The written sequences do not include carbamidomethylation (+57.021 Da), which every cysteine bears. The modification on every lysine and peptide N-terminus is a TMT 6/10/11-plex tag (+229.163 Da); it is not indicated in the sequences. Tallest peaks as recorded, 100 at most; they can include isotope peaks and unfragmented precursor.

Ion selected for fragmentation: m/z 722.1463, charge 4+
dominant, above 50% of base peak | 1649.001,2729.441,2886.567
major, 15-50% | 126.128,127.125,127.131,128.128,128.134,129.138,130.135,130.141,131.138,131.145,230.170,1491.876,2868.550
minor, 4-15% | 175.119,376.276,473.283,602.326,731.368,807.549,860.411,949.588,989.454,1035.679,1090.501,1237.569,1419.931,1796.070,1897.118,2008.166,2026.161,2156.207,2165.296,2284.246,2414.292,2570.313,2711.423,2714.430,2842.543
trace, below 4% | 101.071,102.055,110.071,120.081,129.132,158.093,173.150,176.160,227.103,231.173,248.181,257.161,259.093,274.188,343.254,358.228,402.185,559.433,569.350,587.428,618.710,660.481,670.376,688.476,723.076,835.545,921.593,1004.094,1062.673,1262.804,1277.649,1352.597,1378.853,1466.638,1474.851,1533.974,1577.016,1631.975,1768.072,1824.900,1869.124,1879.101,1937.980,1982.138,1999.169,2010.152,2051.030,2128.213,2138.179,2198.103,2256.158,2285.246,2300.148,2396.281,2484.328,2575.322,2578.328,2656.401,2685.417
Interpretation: KTFNIKNDFTEEEEAQVR [0.99]
Formula: C119[13C]12H208N29[15N]3O40; Calculated monoisotopic mass: 2884.5539 Da; Matched intensity: 60%; Protein match: S-phase kinase-associated protein 1 (SKP1, P63208); Protein positions: 137-154; Organism: Homo sapiens; Observed mass: 2884.556 Da; Order not fixed by the main ion series: none
Identified fragments: Q immonium at 101.071, E immonium at 102.055, F immonium at 120.081, tag reporter at 126.128, tag reporter at 127.125, tag reporter at 127.131, tag reporter at 128.128, tag reporter at 128.134, tag reporter at 129.132, tag reporter at 129.138, tag reporter at 130.135, tag reporter at 130.141, tag reporter at 131.138, tag reporter at 131.145, y1-NH3 at 158.093, y1 at 175.119, whole tag at 230.170, whole tag+i at 231.173, y2-NH3 at 257.161, internal EE at 259.093, y2 at 274.188, y4 at 473.283, a1 at 559.433, b1 at 587.428, y5 at 602.326, a2 at 660.481, b2 at 688.476, y6 at 731.368, a3 at 807.549, b3 at 835.545, y7 at 860.411, a4 at 921.593, b4 at 949.588, y8 at 989.454, b5 at 1062.673, y9 at 1090.501, y10 at 1237.569, y11 at 1352.597, b6 at 1419.931, y12 at 1466.638, b7 at 1533.974, b8-NH3 at 1631.975, b8 at 1649.001, a9 at 1768.072, b9 at 1796.070, a10 at 1869.124, b10-H2O at 1879.101, b10 at 1897.118, b11-H2O at 2008.166, b11 at 2026.161, y15 at 2051.030, b12-NH3 at 2138.179, y16 at 2198.103, b13 at 2284.246, b13+i at 2285.246, b14-NH3 at 2396.281, b15 at 2484.328

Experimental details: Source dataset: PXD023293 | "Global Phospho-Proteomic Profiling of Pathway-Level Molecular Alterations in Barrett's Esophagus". The biological material was derived from Homo sapiens. Sample conditions: material: esophageal biopsy; multiplexed: Barrett's esophagus, paired adjacent normal and non-Barrett's control biopsies. Protein cleavage by trypsin. The instrument used was Q Exactive HF-X. Note that fragments of known charge are reported as if singly charged.